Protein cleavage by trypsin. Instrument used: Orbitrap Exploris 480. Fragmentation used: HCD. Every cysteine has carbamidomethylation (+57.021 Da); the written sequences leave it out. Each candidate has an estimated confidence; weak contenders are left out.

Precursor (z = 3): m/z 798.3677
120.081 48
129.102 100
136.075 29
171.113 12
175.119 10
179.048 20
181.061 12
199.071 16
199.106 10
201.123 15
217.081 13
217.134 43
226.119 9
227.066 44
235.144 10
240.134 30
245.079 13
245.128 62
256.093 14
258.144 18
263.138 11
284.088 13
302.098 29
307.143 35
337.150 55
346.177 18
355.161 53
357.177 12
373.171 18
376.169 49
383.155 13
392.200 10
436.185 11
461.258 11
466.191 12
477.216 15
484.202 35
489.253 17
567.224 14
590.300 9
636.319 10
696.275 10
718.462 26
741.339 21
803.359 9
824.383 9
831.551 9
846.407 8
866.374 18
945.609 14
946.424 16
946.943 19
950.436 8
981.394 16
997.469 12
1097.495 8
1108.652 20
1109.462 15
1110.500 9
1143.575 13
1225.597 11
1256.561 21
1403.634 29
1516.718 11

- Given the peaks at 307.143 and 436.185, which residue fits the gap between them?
  Delta = 129.042; match: glutamate (E) (residue mass 129.043).

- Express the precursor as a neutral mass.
  Result 2392.081 Da; calc: (m/z − 1.00728) × 3.

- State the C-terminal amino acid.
  C (cysteine).

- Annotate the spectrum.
  m/z 179.048: y1
m/z 307.143: y2
m/z 436.185: y3
m/z 567.224: y4
m/z 696.275: y5
m/z 866.374: y7
m/z 981.394: y8
m/z 1256.561: y10
m/z 1403.634: y11
m/z 1516.718: y12
m/z 824.383: y13++
m/z 245.079: b2
m/z 302.098: b3
m/z 227.066: b2-H2O
m/z 284.088: b3-H2O
m/z 383.155: b4-H2O
m/z 484.202: b5-H2O
m/z 217.081: a2
m/z 240.134: GVT-H2O internal
m/z 258.144: GVT internal
m/z 346.177: TPF internal
m/z 373.171: DGVT internal
m/z 376.169: PFM internal
m/z 392.200: FMI internal
m/z 477.216: TPFM internal
m/z 489.253: PFMI internal
m/z 636.319: PFMIF internal
m/z 120.081: immonium F

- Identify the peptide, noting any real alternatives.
  * EDGVTPFMIFFKDGLEMEKC	almost certain

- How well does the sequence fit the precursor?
  Since the calculated m/z is 798.3669, the error works out to +1.0 ppm.